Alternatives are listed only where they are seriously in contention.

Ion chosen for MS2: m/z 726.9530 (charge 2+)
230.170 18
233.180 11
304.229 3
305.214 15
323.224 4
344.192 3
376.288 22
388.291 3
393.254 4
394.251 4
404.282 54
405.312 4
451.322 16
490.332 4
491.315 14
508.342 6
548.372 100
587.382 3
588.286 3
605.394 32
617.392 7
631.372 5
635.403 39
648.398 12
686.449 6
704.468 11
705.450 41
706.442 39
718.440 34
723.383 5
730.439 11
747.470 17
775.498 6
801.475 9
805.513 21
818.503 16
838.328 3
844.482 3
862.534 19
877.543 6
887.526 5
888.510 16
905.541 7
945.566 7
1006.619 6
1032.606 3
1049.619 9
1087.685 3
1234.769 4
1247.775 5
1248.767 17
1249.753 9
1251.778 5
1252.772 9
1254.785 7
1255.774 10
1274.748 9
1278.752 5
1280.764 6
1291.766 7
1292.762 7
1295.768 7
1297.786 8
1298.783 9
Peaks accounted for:
ion	m/z
y1	451.322
y2	548.372
y3	635.403
y4	706.442
y5	805.513
y7	1049.619
b1	404.282
b2	491.315
b3	648.398
b4	747.470
b5	818.503
b6	905.541
y3-H2O	617.392
y5-H2O++	394.251
y6-NH3	945.566
y7-NH3	1032.606
b3-NH3	631.372
b4-NH3	730.439
b5-NH3	801.475
b6-H2O	887.526
b6-NH3	888.510
a1	376.288
a6	877.543
parent-NH3++	718.440
SR[Deamidated]V internal	344.192
cleaved tag	305.214
Likeliest peptide: [TMTpro]-VSR[Deamidated]VASPK[TMTpro]
ID confidence: fairly confident
Error: -2.9 ppm | Bonds covered: 7 of 7 | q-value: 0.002 | Protein match: Microtubule-associated protein 1B (MAP1B, P46821) | Protein positions: 2284-2291 | Species: Homo sapiens | Observed mass: 1451.891 Da

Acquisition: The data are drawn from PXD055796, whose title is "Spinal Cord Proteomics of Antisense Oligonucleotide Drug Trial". Species of origin: Homo sapiens. Recorded for this sample: run type: fraction series; material: spinal cord tissue; extract: high-pH reversed-phase peptide fraction; fraction: 06. Protease: trypsin. MS instrument: Orbitrap Astral | fragmentation: HCD.